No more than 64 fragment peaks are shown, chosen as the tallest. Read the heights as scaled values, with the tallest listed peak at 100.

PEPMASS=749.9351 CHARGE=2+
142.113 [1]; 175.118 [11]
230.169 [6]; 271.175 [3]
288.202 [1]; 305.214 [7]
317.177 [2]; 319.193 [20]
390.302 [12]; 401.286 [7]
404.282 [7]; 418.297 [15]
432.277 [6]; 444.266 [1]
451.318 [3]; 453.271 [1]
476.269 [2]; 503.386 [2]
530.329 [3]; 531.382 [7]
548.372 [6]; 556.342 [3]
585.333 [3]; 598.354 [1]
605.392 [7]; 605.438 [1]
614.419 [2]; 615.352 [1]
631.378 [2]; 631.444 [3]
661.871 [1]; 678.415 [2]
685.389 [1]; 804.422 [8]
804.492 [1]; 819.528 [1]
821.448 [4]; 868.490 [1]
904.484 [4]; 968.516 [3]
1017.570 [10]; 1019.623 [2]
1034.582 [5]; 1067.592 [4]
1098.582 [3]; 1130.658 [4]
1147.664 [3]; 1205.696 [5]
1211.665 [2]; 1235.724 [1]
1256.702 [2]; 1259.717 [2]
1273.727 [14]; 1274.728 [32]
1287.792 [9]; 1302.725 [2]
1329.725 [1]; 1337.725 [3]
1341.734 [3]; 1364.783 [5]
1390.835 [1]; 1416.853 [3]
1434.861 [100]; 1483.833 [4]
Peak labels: 175.118 [y1], 288.202 [y2], 401.286 [y3], 530.329 [y4], 631.378 [y5], 821.448 [y6], 418.297 [b1], 531.382 [b2], 678.415 [b3], 868.490 [b4], 1098.582 [b6], 1211.665 [b7], 271.175 [y2-NH3], 804.422 [y6-NH3], 904.484 [y7-CH4SO], 1017.570 [y8-CH4SO], 614.419 [b3-CH4SO], 804.492 [b4-CH4SO], 1034.582 [b6-CH4SO], 1147.664 [b7-CH4SO], 390.302 [a1], 503.386 [a2], 305.214 [whole tag]
Putative IDs: {"[TMTpro]-ILM[Oxidation]W[Trp->Kynurenin]TELIR": "90%"}
Elemental formula: C62[13C]7H116N14[15N]2O18S
Precursor mass error: +0.4 ppm
Cleavages seen: 8 of 8
Taxon: Mus musculus
Order taken from the database: none

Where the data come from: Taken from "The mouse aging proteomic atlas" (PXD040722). The biological source of the sample is Mus musculus. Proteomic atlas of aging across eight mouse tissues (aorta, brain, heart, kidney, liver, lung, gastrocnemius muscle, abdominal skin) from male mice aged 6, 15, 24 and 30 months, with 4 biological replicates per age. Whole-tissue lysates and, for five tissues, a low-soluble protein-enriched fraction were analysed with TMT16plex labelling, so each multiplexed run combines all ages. Conditions of this sample: strain: C57BL/6J; genotype: wild type; mixed in run: ages 6, 15, 24 and 30 months. The proteins underwent trypsin digestion. Data were collected on Orbitrap Fusion Lumos.